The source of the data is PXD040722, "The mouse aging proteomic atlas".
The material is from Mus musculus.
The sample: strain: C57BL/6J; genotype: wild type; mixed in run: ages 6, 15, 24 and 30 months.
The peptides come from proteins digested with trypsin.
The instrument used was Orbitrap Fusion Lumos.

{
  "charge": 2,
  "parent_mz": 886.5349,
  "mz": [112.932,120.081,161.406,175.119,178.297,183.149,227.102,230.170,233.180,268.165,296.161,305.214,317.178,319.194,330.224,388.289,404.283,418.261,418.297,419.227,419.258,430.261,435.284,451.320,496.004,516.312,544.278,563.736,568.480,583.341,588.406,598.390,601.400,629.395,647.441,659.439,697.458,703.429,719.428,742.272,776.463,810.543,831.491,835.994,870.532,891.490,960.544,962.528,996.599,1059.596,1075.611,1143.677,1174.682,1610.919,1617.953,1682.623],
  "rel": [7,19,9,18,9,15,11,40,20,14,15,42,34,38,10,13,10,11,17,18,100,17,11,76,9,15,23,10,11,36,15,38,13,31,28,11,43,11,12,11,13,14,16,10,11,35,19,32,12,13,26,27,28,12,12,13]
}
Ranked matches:
1. [+304.2071]-NPIFDAIVFK[+304.2071] - 99%
PTMs: a TMTpro tag on the N-terminus and a TMTpro tag on K10 | Chemical formula: C73[13C]14H136N14[15N]4O20 | Calculated monoisotopic mass: 1771.0529 Da | Precursor error: +1.3 ppm | Intensity explained: 50% | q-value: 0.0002 | Protein match: Protein amnionless (Amn, Q99JB7) | Protein positions: 410-419 | Protein's organism: Mus musculus | Measured neutral mass: 1771.055 Da
Explained peaks: 451.320 [y1]; 598.390 [y2]; 697.458 [y3]; 810.543 [y4]; 996.599 [y6]; 1143.677 [y7]; 419.258 [b1]; 516.312 [b2]; 629.395 [b3]; 776.463 [b4]; 891.490 [b5]; 962.528 [b6]; 1075.611 [b7]; 1174.682 [b8]; 601.400 [a3]; 544.278 [int PIFDA]; 120.081 [F immonium]; 305.214 [cleaved tag]